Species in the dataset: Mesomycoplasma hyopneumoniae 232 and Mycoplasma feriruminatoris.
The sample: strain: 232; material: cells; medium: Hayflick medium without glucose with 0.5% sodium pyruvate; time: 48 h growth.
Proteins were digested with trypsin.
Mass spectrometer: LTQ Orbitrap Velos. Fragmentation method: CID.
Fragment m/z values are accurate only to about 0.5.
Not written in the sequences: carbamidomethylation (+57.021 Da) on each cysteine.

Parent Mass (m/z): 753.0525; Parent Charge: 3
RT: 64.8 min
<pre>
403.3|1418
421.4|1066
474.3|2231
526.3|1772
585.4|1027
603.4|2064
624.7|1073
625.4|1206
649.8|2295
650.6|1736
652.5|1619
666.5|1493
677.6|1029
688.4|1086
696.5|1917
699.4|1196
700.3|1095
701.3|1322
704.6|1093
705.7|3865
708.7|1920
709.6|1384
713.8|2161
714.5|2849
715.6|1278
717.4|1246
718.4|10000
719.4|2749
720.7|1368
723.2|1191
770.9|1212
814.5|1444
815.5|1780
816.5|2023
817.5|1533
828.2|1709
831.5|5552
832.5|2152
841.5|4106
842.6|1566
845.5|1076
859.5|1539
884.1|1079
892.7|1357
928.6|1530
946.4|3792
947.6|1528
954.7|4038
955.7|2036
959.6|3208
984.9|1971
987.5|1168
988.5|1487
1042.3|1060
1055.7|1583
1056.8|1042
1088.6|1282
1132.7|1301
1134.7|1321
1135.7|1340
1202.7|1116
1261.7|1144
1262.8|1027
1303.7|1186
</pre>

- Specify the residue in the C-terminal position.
  The residue is arginine (R).

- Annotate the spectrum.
  403.3 y3 +IDR; 474.3 y4 +A; 603.4 y5 +E; 718.4 y6 +D; 831.5 y7 +I; 959.6 y8 +Q; 1088.6 y9 +E; 1202.7 y10 +N; 1303.7 y11 +T; 652.5 y11++; 841.5 b7; 421.4 b7++; 954.7 b8 +I; 1055.7 b9 +T; 828.2 b14++; 892.7 b15++ +E; 984.9 b17++ +AI; 1042.3 b18++ +D; 814.5 y7-NH3; 585.4 b10++ or y5-H2O; 719.4 y6 M+1; 832.5 y7 M+1; 842.6 b7 M+1; 955.7 b8 M+1; 1056.8 b9 M+1

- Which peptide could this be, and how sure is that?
  VREQTQVITNEQIDEAIDR
Est. probability: 0.99
Other candidates: none found

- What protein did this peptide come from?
  ATP-dependent zinc metalloprotease FtsH (ftsH, Q601M7, Mesomycoplasma hyopneumoniae), residues 450 to 468.

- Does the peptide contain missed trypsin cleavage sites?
  Missed after R2; count 1.